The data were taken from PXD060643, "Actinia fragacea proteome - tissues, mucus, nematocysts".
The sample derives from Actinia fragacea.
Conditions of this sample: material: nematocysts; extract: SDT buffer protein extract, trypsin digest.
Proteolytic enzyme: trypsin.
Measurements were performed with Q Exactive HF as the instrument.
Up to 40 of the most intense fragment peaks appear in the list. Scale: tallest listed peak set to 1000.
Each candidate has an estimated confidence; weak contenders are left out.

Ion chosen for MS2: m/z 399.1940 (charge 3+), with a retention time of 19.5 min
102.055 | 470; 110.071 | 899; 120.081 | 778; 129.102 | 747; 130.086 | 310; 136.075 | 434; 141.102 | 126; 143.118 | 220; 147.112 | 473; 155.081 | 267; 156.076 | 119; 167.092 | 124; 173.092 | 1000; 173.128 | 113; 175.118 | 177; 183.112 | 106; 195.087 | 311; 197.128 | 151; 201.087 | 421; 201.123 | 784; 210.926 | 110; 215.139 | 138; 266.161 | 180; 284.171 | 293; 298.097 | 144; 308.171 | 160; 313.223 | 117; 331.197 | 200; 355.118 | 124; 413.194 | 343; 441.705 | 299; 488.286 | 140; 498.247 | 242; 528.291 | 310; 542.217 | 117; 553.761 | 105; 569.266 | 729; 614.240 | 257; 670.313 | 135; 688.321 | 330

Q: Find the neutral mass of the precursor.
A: Result 1194.560 Da; calc: (m/z − 1.00728) × 3.

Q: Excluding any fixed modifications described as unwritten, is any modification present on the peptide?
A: Yes, it bears carbamidomethylation on C6.

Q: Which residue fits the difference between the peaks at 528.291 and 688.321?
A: Gap 160.030: cysteine (C) with carbamidomethylation, residue mass 160.031.

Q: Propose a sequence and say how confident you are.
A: AELGHC[+57.0215]PFHK, 99%

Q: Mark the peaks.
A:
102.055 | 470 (immonium E); 110.071 | 899 (immonium H); 120.081 | 778 (immonium F); 129.102 | 747 (y1-H2O); 130.086 | 310 (y1-NH3); 136.075 | 434 (unassigned); 141.102 | 126 (unassigned); 143.118 | 220 (unassigned); 147.112 | 473 (y1); 155.081 | 267 (unassigned); 156.076 | 119 (unassigned); 167.092 | 124 (GH-CO internal); 173.092 | 1000 (a2); 173.128 | 113 (unassigned); 175.118 | 177 (unassigned); 183.112 | 106 (unassigned); 195.087 | 311 (GH internal); 197.128 | 151 (unassigned); 201.087 | 421 (b2); 201.123 | 784 (unassigned); 210.926 | 110 (unassigned); 215.139 | 138 (unassigned); 266.161 | 180 (y2-H2O); 284.171 | 293 (y2); 298.097 | 144 (HC[+57.0215] internal); 308.171 | 160 (LGH internal); 313.223 | 117 (unassigned); 331.197 | 200 (unassigned); 355.118 | 124 (GHC[+57.0215] internal); 413.194 | 343 (y6++); 441.705 | 299 (y7++); 488.286 | 140 (unassigned); 498.247 | 242 (y8++); 528.291 | 310 (y4); 542.217 | 117 (HC[+57.0215]PF internal); 553.761 | 105 (y9-H2O++); 569.266 | 729 (unassigned); 614.240 | 257 (unassigned); 670.313 | 135 (unassigned); 688.321 | 330 (y5)

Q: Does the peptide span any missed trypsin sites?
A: Zero missed sites.

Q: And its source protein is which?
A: Uncharacterized protein LOC116290938 (LOC116290938, A0A6P8HMQ5, Actinia tenebrosa), residues 206 to 215 (other genes whose proteins hold it: 1).

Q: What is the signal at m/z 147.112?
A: That's y1 at m/z 147.112, in other words the last residue (K), charge 1+.

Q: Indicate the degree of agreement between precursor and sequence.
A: A theoretical m/z of 399.1941 puts the error at -0.2 ppm.